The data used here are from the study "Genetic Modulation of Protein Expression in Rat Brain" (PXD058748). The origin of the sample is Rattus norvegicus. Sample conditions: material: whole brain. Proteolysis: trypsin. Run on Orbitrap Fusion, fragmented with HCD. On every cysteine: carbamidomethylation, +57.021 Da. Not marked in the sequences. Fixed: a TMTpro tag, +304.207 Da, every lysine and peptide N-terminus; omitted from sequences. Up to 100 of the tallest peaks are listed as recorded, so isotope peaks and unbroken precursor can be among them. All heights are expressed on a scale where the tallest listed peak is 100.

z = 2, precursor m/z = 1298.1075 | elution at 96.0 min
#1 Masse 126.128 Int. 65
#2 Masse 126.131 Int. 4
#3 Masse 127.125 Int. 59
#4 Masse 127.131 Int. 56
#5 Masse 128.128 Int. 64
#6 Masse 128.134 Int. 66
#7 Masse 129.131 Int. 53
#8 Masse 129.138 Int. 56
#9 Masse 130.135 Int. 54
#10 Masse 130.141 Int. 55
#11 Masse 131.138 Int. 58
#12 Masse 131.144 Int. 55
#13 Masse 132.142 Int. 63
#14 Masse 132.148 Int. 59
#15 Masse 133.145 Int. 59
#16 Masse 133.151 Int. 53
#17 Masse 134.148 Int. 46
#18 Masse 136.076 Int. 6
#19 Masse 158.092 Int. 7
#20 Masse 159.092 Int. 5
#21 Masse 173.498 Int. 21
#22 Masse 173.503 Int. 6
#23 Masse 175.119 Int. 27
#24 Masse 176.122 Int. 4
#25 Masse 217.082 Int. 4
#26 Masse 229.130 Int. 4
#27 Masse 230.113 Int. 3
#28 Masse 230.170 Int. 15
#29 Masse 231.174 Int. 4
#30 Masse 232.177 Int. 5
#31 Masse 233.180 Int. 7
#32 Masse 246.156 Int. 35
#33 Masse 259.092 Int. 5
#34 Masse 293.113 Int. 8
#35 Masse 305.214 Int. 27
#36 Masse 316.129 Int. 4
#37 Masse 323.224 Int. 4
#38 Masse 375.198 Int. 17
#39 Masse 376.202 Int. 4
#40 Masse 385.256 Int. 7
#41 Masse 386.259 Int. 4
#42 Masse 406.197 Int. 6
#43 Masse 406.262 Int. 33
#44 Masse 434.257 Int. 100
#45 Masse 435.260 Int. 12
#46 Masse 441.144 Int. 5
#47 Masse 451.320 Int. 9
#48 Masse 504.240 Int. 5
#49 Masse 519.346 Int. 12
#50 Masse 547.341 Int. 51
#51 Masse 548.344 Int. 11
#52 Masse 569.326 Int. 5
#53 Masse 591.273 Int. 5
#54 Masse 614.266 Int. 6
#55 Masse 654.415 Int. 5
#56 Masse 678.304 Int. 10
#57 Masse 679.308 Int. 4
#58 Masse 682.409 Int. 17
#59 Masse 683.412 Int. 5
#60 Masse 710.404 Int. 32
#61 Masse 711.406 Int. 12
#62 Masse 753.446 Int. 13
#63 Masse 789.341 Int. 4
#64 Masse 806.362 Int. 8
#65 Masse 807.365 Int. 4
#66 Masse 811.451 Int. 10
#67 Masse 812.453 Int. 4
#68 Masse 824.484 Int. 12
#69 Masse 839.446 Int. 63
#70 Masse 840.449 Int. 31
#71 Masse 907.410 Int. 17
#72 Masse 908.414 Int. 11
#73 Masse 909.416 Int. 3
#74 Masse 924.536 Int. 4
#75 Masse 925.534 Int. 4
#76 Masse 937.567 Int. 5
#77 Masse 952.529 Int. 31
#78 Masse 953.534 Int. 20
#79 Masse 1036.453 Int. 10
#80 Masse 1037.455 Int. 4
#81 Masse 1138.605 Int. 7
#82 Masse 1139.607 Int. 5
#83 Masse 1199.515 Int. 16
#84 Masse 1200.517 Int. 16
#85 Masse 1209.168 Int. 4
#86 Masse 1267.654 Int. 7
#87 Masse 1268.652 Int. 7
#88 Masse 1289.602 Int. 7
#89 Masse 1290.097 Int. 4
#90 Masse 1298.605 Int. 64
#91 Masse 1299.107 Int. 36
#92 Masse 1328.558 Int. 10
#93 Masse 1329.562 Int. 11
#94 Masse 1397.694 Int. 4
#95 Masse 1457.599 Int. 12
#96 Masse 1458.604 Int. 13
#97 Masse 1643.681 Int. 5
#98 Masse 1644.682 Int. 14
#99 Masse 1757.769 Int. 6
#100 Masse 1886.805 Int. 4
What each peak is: y1 +R at 175.119, y2 +A at 246.156, y3 +E at 375.198, y4 +E at 504.240, y5 +S at 591.273, y6 +S at 678.304, y7 +Q at 806.362, y8 +T at 907.410, y9 +E at 1036.453, y10 +Y at 1199.515, y11 +E at 1328.558, y12 +E at 1457.599, y13 +W at 1643.681, b1 +E at 434.257, b2 +L at 547.341, b3 +Y at 710.404, b4 +E at 839.446, b5 +L at 952.529, b6 +W at 1138.605, b7 +E at 1267.654, y1-NH3 at 158.092, y2-NH3 at 229.130, y7-NH3 at 789.341, a1 at 406.262, a2 at 519.346, a3 at 682.409, a4 at 811.451, a5 at 924.536, parent-NH3++ at 1289.602, int(SE) at 217.082, int(TQ) at 230.113, int(EE) at 259.092, int(YE) at 293.113, int(WE) at 316.129, int(LYE) at 406.197, imm. Y at 136.076, imm. W at 159.092, cleaved tag at 305.214, reporter at 126.128, reporter at 126.131, reporter at 127.125, reporter at 127.131, reporter at 128.128, reporter at 128.134, reporter at 129.131, reporter at 129.138, reporter at 130.135, reporter at 130.141, reporter at 131.138, reporter at 131.144, reporter at 132.142, reporter at 132.148, reporter at 133.145, reporter at 133.151, reporter at 134.148, y1 13C at 176.122, y3 13C at 376.202, b1 13C at 435.260, b2 13C at 548.344, y6 13C at 679.308, a3 13C at 683.412, b3 13C at 711.406, y7 13C at 807.365, a4 13C at 812.453, b4 13C at 840.449, y8 13C at 908.414, y8 13C2 at 909.416, a5 13C at 925.534, b5 13C at 953.534, y9 13C at 1037.455, b6 13C at 1139.607, y10 13C at 1200.517, b7 13C at 1268.652, parent-NH3++ 13C at 1290.097, y11 13C at 1329.562, y12 13C at 1458.604
Assignment: ELYELWEEYETQSSEEAR (confidence 0.99)
Modifications: only the fixed ones; Formula: C108[13C]7H168N24[15N]2O42; Calculated monoisotopic mass: 2594.1985 Da; Error: +0.8 ppm; Intensity explained: 87%; Cleavages seen: 17 of 17; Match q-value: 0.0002; Protein match: 5'-deoxynucleotidase HDDC2 (Hddc2, A0ABK0L4Q4); Protein's organism: Rattus norvegicus; Measured neutral mass: 2594.200 Da; Order not shown by the fragments: none